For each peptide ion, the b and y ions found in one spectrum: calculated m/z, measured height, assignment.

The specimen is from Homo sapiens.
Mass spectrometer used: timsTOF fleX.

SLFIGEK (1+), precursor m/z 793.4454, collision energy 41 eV
m/z:333.177, ab:100, id:y3
m/z:348.192, ab:86, id:b3
m/z:446.261, ab:55, id:y4
m/z:518.297, ab:52, id:b5
m/z:647.340, ab:26, id:b6
m/z:706.413, ab:60, id:y6

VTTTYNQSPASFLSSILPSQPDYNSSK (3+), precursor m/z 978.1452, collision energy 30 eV
m/z:561.757, ab:100, id:y10++
m/z:618.299, ab:77, id:y11++
m/z:761.873, ab:71, id:y14++
m/z:810.363, ab:23, id:y7
m/z:938.421, ab:58, id:y8
m/z:1063.505, ab:42, id:b10
m/z:1122.506, ab:50, id:y10
m/z:1235.590, ab:21, id:y11

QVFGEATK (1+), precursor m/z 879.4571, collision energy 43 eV
m/z:375.203, ab:100, id:b3
m/z:448.240, ab:78, id:y4
m/z:561.267, ab:68, id:b5
m/z:632.304, ab:61, id:b6
m/z:652.330, ab:25, id:y6
m/z:733.352, ab:95, id:b7
m/z:751.398, ab:11, id:y7

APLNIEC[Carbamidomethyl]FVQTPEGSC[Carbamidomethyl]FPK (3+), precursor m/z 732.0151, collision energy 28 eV
m/z:244.166, ab:51, id:y2
m/z:412.684, ab:49, id:y7++
m/z:461.210, ab:37, id:y8++
m/z:509.308, ab:43, id:b5
m/z:511.734, ab:63, id:y9++
m/z:575.763, ab:62, id:y10++
m/z:638.351, ab:40, id:b6
m/z:695.318, ab:28, id:y6
m/z:798.381, ab:59, id:b7
m/z:824.361, ab:26, id:y7
m/z:921.413, ab:100, id:y8
m/z:945.450, ab:35, id:b8
m/z:1022.461, ab:25, id:y9
m/z:1044.518, ab:7, id:b9
m/z:1150.520, ab:27, id:y10
m/z:1172.577, ab:13, id:b10
m/z:1273.625, ab:19, id:b11

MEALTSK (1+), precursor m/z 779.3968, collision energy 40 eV
m/z:261.090, ab:14, id:b2
m/z:332.127, ab:63, id:b3
m/z:335.193, ab:100, id:y3
m/z:445.212, ab:88, id:b4
m/z:448.277, ab:69, id:y4
m/z:519.314, ab:73, id:y5
m/z:546.259, ab:72, id:b5
m/z:648.356, ab:57, id:y6